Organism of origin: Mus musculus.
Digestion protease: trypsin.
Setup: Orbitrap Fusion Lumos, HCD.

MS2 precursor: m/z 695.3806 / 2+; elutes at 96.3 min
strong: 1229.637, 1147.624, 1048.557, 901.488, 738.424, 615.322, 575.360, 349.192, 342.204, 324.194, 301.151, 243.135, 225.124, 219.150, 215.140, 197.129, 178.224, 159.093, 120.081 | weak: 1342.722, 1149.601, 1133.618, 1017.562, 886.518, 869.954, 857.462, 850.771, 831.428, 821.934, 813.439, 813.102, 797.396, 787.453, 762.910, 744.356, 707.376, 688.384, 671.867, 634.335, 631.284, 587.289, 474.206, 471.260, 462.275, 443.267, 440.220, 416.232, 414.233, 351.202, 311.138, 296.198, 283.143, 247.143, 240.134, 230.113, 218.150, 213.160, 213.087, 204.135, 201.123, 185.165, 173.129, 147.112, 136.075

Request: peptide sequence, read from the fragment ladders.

The neutral mass of the precursor (m/z 695.3806, 2+) is 1388.747 Da.

y series, C-terminal residue first, counted from water plus a proton (19.018):
y1 147.112: +128.094 = K
y2 218.150: +71.038 = A
y3 349.192: +131.042 = M
y4 462.275: +113.083 = L/I
y5 575.360: +113.085 = L/I
y6 738.424: +163.064 = Y
y7 901.488: +163.064 = Y
y8 1048.557: +147.069 = F
y9 1147.624: +99.067 = V
What is left from the last y ion to MH+: 242.13 = tentatively E + L/I, or K + N, order unknown

We read the b series from the N-terminus, starting from a proton (1.007):
b2 243.135: +242.128 = tentatively E + L/I, or K + N, order unknown
b3 342.204: +99.069 = V

So far the sequence reads [242.128]VFYYLLMAK, with masses in place of the unread parts. L stands for leucine or isoleucine, which have the same mass.

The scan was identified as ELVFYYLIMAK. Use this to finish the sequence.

The gap of 242.128 is EL, calculated 242.127.
Total: 1388.741 Da calculated, 1388.747 Da from the precursor.

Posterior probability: 0.99
Annotated peaks: y8 1048.557, a2 215.140, y7 901.488, b2 243.135, y6 738.424, y9 1147.624, imm. F 120.081, y3 349.192, b3-18 324.194, b3 342.204, b2-18 225.124, y5 575.360, int. VF-28 219.150, y4 462.275, int. FY-28 283.143, int. FYYL 587.289, y2 218.150, b4-18 471.260, y1 147.112, int. FY 311.138, int. FYY 474.206, imm. Y 136.075, y2-17 201.123, int. VF 247.143, int. LV 213.160, int. LV-28 185.165, int. YYL 440.220, b6-18 797.396
Likely also present: ISGWTQALPDMVVSHLFGK, charge 3, m/z 696.03; its peaks: y2 204.135, y3 351.202, y6 688.384, y7 787.453, y8 886.518, y9 1017.562, y11 1229.637, y12 1342.722